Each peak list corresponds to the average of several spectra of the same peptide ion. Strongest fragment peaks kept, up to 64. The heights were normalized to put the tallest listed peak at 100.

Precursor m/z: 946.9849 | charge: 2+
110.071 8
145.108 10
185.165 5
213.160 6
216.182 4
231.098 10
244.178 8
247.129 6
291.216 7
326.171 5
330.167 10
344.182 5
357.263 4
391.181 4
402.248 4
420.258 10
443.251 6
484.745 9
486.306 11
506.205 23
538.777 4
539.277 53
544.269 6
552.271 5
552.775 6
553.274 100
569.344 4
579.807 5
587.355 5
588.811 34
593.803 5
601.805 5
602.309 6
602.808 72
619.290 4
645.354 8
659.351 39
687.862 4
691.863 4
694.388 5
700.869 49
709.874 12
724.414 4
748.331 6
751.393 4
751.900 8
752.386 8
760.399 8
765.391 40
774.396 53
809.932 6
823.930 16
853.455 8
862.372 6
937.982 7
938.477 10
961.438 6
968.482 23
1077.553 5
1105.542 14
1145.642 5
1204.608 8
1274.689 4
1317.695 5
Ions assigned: 291.216 -> y1 +K[+144.1021], 420.258 -> y2 +E, 1145.642 -> y8, 1274.689 -> y9 +E, 694.388 -> y10^2+ +I, 751.900 -> y11^2+ +D, 391.181 -> b2 +[+144.1021]-MD, 506.205 -> b3 +D, 619.290 -> b4 +I, 748.331 -> b5 +E, 862.372 -> b6 +N, 402.248 -> y2-H2O, 937.982 -> p-H2O^2+, 938.477 -> p-NH3^2+, 145.108 -> intact tag
Rank 1: [+144.1021]-MDDIENIINRDEK[+144.1021]
Assignment confidence: 90%
Other contenders: none close
Modifications: an iTRAQ 4-plex tag on the N-terminus and an iTRAQ 4-plex tag on K13 | Chemical formula: C73[13C]6H133N21[15N]2O28S | Order not fixed by the main ion series: M1-D2, I7-D11

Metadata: Sample source (organism): Plasmodium falciparum. Fragmentation method: HCD.